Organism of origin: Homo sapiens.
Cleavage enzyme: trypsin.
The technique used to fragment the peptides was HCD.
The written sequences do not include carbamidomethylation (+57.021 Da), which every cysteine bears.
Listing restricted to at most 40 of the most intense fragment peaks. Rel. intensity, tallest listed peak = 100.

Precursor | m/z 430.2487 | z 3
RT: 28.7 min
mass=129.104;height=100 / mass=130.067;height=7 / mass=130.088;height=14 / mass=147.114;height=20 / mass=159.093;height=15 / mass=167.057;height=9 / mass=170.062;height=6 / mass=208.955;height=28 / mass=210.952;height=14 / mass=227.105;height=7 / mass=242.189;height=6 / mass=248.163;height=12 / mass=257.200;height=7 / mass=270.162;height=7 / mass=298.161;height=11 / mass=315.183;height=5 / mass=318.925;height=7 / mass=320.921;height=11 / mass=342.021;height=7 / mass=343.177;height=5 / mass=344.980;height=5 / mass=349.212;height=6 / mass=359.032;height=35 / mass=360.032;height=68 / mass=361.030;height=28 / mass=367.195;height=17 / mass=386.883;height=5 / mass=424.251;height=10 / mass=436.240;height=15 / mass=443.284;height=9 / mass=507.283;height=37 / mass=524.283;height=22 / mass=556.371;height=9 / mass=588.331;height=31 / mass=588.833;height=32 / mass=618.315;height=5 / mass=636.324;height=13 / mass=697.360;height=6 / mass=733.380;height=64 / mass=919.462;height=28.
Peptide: LKKWPEASTTK
Estimated confidence: 0.99
Competing matches: none close
Chemical formula: C59H97N15O17; Intensity explained: 65%; Bond coverage: 10 of 10; Protein's organism: Homo sapiens; Precursor neutral mass: 1287.724 Da
Peaks accounted for:
y1-H2O+ 129.104
y1-NH3+ 130.088
y1+ 147.114
imm W 159.093
internal PE 227.105
b2+ 242.189
y2+ 248.163
internal KK 257.200
internal KW 315.183
y3+ 349.212
y7++ 367.195
parent-H2O+++ 424.251
y4+ 436.240
internal KKW 443.284
y5+ 507.283
y9++ 524.283
b4+ 556.371
y10++ 588.331
y10++ M+1 588.833
y6-H2O+ 618.315
y6+ 636.324
y7+ 733.380
y8+ 919.462